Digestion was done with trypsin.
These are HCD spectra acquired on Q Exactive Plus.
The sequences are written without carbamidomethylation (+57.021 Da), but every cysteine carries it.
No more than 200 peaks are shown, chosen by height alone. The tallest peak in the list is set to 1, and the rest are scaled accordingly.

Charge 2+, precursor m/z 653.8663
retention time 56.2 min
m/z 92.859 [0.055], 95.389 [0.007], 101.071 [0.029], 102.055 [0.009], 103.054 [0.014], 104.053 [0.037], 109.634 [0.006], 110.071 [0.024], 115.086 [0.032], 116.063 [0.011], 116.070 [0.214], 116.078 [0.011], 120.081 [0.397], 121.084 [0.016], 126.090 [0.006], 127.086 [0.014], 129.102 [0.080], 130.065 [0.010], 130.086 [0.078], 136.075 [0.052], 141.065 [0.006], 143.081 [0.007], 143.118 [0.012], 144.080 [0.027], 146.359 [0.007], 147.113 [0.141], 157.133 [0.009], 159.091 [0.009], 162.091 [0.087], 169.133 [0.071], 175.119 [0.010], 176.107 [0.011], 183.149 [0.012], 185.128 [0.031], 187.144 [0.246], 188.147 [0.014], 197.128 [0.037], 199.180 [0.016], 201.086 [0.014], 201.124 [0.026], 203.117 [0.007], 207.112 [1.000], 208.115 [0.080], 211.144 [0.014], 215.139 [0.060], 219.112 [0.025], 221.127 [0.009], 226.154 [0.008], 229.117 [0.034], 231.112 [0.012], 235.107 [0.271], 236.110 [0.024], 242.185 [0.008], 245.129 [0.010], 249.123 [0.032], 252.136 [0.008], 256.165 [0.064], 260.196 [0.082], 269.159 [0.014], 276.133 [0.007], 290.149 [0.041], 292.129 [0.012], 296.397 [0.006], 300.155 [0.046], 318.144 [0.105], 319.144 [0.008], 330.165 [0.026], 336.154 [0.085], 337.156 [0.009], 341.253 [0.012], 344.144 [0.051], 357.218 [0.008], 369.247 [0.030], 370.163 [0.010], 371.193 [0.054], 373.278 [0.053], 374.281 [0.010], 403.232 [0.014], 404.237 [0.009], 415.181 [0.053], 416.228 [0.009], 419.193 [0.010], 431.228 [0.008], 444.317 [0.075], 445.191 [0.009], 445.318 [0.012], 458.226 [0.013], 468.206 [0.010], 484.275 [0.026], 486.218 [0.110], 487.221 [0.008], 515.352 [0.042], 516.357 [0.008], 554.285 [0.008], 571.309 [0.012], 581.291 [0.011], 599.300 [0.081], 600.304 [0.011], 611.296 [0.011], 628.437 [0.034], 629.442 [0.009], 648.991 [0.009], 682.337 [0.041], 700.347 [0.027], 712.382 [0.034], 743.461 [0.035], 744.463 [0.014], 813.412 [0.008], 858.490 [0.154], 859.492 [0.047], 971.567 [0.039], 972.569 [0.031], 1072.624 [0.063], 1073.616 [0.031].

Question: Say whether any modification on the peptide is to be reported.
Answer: No modification to report.

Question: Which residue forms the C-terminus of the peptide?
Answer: K, lysine.

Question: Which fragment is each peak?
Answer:
147.113  y1
260.196  y2
373.278  y3
444.317  y4
515.352  y5
628.437  y6
743.461  y7
858.490  y8
971.567  y9
1072.624  y10
235.107  b2
336.154  b3
129.102  y1-H2O
130.086  y1-NH3
242.185  y2-H2O
318.144  b3-H2O
431.228  b4-H2O
207.112  a2
115.086  int AA-CO
143.081  int AA
157.133  int LA-CO
185.128  int LA
187.144  int TL-CO
197.128  int TL-H2O
201.124  int LD-CO
215.139  int TL
221.127  int FT-CO
229.117  int LD
231.112  int FT-H2O
249.123  int FT
256.165  int LAA
300.155  int DLA
330.165  int TLD
344.144  int LDD
369.247  int LAAL
371.193  int DLAA
415.181  int DDLA
445.191  int TLDD
120.081  imm(F)
121.084  imm(F) isotope
188.147  int TL-CO isotope
208.115  a2 isotope
236.110  b2 isotope
319.144  b3-H2O isotope
337.156  b3 isotope
374.281  y3 isotope
445.318  y4 isotope
516.357  y5 isotope
629.442  y6 isotope
744.463  y7 isotope
859.492  y8 isotope
972.569  y9 isotope

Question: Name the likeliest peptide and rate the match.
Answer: SFTLDDLAALIK
Confidence: 0.99
Could also be: n/a